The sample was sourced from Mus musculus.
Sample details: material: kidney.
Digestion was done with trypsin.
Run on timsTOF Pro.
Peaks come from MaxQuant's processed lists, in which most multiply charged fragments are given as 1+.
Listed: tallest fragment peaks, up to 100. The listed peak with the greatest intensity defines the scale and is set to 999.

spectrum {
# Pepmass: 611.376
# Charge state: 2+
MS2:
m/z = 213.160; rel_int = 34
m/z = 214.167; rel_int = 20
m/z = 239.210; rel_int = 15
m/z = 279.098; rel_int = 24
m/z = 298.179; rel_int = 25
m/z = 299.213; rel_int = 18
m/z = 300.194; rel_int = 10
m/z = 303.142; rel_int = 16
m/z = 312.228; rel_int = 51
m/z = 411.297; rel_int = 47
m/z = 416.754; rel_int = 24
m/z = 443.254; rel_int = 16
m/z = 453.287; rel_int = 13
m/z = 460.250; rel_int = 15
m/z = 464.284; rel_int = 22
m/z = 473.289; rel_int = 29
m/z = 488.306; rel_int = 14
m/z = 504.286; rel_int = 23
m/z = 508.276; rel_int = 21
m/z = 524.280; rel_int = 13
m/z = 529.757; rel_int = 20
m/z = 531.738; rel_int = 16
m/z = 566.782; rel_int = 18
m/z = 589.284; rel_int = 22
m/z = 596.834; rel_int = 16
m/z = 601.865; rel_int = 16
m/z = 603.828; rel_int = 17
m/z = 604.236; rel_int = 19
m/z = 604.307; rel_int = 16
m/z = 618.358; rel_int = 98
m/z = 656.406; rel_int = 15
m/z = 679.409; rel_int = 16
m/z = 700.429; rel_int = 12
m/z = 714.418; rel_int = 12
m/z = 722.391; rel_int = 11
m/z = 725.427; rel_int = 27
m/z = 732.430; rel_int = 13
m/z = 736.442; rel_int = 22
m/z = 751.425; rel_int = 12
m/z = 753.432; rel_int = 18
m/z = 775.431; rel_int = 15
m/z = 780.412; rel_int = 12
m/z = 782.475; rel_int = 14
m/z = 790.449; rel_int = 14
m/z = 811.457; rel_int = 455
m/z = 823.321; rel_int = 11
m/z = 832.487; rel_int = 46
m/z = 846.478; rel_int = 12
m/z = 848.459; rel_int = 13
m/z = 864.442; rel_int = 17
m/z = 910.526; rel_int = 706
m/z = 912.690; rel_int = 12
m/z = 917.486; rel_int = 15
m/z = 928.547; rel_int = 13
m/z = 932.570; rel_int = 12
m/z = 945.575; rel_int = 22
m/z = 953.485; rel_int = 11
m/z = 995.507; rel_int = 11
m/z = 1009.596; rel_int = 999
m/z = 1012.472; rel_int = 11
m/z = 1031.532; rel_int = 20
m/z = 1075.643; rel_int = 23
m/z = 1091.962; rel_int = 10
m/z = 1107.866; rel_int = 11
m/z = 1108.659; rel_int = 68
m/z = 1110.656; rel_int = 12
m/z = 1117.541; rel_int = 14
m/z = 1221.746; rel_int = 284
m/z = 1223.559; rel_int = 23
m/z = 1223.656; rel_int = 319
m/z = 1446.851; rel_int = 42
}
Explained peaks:
811.457  y6
910.526  y7
1009.596  y8
1108.659  y9
213.160  b2
312.228  b3
411.297  b4
1075.643  b9
782.475  b7-NH3
1221.746  precursor
Peptide: IVVVSSK[+86.0368]LYK (more likely than not) or IVVVSSKLYK[+86.0368] (less likely)
The doubt is over which residue is modified.
Organism: Mus musculus; Neutral mass: 1220.737 Da